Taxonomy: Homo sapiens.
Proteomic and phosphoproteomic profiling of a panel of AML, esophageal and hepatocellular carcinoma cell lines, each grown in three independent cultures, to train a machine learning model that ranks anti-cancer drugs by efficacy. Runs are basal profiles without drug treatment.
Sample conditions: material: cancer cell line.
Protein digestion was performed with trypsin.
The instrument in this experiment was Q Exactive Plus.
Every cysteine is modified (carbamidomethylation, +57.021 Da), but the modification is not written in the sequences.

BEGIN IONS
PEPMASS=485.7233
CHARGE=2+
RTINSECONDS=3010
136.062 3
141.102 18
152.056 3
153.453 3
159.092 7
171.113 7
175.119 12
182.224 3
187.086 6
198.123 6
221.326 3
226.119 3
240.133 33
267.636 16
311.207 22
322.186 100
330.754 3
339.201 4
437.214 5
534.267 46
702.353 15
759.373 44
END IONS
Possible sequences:
- LGS[+79.9663]VPDFR (confidence 0.99)
Mods: phosphorylation on S3
Molecular formula: C40H64N11O15P
Calculated mass: 969.4321 Da
Backbone bonds with an ion: 5 of 7
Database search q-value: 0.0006
Organism: Homo sapiens
Peptide ends: one end was not made by the enzyme
Assignments: {"y2": 322.186, "y4": 534.267, "y7-H3PO4": 759.373, "b3-H3PO4": 240.133, "y4++": 267.636, "y6-H3PO4": 702.353, "y1": 175.119, "b2": 171.113, "y3": 437.214, "b4-H3PO4": 339.201}